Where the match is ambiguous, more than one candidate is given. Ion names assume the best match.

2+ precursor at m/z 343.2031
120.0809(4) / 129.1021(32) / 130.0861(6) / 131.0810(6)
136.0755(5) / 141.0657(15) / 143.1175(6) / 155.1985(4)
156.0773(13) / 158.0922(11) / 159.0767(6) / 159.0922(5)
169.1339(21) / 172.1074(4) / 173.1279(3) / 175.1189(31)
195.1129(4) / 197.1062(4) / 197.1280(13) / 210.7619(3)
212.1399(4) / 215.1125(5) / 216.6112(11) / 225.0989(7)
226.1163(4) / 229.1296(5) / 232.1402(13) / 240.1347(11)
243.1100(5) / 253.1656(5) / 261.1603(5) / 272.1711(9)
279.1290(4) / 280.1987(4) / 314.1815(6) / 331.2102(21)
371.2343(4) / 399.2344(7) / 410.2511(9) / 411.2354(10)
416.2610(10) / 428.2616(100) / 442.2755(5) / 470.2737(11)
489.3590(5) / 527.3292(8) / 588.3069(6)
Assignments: 175.1189 is y_1+, 232.1402 is y_2+, 331.2102 is y_3+, 428.2616 is y_4+, 527.3292 is y_5+, 159.0767 is b_2+, 158.0922 is y_1-NH3+, 215.1125 is y_2-NH3+, 314.1815 is y_3-NH3+, 410.2511 is y_4-H2O+, 411.2354 is y_4-NH3+, 141.0657 is b_2-H2O+, 240.1347 is b_3-H2O+, 131.0810 is a_2+, 169.1339 is int VP-CO, 197.1280 is int VP
Call: GTVPVGR
Probability: 99%
Monoisotopic mass: 684.3919 Da
Mass error: -0.3 ppm
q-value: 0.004
Neutral mass: 684.392 Da
Termini: one end was not made by the enzyme

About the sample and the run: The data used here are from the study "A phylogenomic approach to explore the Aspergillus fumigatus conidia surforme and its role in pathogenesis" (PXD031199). Conditions of this sample: material: conidial surface peptides (trypsin shaving); medium: potato dextrose agar. Protease for the digest: trypsin. Data acquired on Q Exactive HF.